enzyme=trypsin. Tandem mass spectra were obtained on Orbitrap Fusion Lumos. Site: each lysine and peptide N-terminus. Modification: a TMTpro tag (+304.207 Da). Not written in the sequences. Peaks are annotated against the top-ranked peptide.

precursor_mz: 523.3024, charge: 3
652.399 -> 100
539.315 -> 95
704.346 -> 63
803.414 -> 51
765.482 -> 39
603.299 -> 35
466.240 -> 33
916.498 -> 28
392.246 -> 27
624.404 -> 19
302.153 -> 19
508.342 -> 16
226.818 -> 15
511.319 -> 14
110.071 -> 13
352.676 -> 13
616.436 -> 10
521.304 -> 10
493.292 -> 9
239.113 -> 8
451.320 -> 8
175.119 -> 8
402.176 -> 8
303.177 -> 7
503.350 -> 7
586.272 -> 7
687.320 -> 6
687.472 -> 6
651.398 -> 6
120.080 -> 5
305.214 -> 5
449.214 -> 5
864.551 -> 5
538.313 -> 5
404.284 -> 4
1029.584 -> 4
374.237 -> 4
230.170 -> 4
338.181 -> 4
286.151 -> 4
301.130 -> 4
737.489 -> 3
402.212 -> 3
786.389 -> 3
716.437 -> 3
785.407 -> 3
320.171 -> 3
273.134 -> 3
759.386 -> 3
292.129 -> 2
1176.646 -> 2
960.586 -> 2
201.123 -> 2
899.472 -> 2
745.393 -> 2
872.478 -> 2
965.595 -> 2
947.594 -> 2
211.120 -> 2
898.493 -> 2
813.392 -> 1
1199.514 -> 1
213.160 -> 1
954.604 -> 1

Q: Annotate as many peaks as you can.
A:
- y1+ +R, 175.119
- y2+ +Q, 303.177
- y3+ +Y, 466.240
- y4+ +H, 603.299
- y4++, 302.153
- y5+ +T, 704.346
- y5++, 352.676
- y6+ +V, 803.414
- y6++, 402.212
- y7+ +I, 916.498
- y8+ +I, 1029.584
- y9+ +F, 1176.646
- b1+ +S, 392.246
- b2+ +F, 539.315
- b3+ +I, 652.399
- b4+ +I, 765.482
- b5+ +V, 864.551
- b6+ +T, 965.595
- y2-NH3+, 286.151
- y3-NH3+, 449.214
- y4-NH3+, 586.272
- y5-NH3+, 687.320
- y6-H2O+, 785.407
- y6-NH3+, 786.389
- y7-H2O+, 898.493
- y7-NH3+, 899.472
- b2-H2O+, 521.304
- b6-H2O+, 947.594
- a2+, 511.319
- a3+, 624.404
- a4+, 737.489
- internal VT, 201.123
- internal TH-CO, 211.120
- internal IV, 213.160
- internal TH, 239.113
- internal HY-CO, 273.134
- internal YQ, 292.129
- internal HY, 301.130
- internal VTH-H2O, 320.171
- internal VTH, 338.181
- internal THY, 402.176
- Imm-H, 110.071
- Imm-F, 120.080
- cleaved tag, 305.214

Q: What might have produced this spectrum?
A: SFIIVTHYQR, probability 0.99

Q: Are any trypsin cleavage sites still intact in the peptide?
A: None were missed.